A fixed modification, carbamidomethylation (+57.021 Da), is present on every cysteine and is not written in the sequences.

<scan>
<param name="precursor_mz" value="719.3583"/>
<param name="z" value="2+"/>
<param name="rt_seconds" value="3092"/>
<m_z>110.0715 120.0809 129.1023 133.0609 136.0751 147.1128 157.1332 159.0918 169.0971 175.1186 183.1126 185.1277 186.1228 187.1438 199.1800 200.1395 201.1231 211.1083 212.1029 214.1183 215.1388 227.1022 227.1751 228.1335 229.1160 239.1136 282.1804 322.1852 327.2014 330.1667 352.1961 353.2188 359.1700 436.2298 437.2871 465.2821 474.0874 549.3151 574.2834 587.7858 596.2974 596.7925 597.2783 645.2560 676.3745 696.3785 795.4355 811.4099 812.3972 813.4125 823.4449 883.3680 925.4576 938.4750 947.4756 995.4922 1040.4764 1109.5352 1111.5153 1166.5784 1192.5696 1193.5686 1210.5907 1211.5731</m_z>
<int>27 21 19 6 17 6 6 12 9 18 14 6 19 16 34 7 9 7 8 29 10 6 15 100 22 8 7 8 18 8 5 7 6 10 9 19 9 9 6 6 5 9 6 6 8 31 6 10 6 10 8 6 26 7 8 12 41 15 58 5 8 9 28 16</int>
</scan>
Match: INVADNDFLNFR
Chance of being right: 99%
PTMs: none
Chemical formula: C64H96N18O20
Theoretical neutral mass: 1436.7048 Da
Mass error: -1.9 ppm
Share of listed intensity explained: 51%
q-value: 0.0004
Observed mass: 1436.702 Da
Fragment matches: imm F = 120.0809, y1 = 175.1186, internal-NV-CO = 186.1228, a2 = 200.1395, b2-NH3 = 211.1083, internal-NV = 214.1183, b2 = 228.1335, y2 = 322.1852, b3 = 327.2014, y3 = 436.2298, y4 = 549.3151, y10-H2O 2+ = 596.7925, y10-NH3 2+ = 597.2783, y5 = 696.3785, y6 = 811.4099, y7 = 925.4576, y8 = 1040.4764, y9 = 1111.5153, y10-H2O = 1192.5696, y10-NH3 = 1193.5686, y10 = 1210.5907

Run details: The peptides result from digestion with trypsin. The instrument in this experiment was Q Exactive; ions were fragmented by HCD.